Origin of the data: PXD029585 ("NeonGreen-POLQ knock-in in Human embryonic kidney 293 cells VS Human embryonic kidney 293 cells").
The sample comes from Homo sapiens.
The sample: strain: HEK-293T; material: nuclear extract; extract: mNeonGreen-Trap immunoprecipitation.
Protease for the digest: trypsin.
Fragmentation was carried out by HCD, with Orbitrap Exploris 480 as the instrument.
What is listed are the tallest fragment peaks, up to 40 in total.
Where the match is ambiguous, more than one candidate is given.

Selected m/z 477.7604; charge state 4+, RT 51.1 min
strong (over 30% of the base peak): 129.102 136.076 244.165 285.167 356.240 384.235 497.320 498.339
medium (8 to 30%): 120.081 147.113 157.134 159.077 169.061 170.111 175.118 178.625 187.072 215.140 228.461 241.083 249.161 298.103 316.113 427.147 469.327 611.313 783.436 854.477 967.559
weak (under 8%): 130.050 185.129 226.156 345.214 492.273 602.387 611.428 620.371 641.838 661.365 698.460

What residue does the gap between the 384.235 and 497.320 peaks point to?
The match is leucine or isoleucine (L/I): gap 113.085, residue mass 113.084.

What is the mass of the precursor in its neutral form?
Multiplying (m/z − 1.00728) by 4 gives a neutral mass of 1907.012 Da.

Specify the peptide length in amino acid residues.
Its length is 16 residues.

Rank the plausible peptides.
RQVLEGEEIAYKFTPK - 0.99

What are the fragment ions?
  120.081 imm F
  129.102 y1-H2O
  136.076 imm Y
  147.113 y1
  157.134 internal IA-CO
  159.077 internal EG-CO
  169.061 internal EG-H2O
  185.129 internal IA
  187.072 internal EG
  226.156 y2-H2O
  244.165 y2
  249.161 b4++
  285.167 b2
  298.103 internal EGE-H2O
  316.113 internal EGE
  345.214 y3
  356.240 a3
  384.235 b3
  469.327 a4
  497.320 b4
  620.371 y5
  641.838 y11++
  783.436 y6
  854.477 y7
  967.559 y8

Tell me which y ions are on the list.
y1, y2, y3, y5, y6, y7, y8 and y11.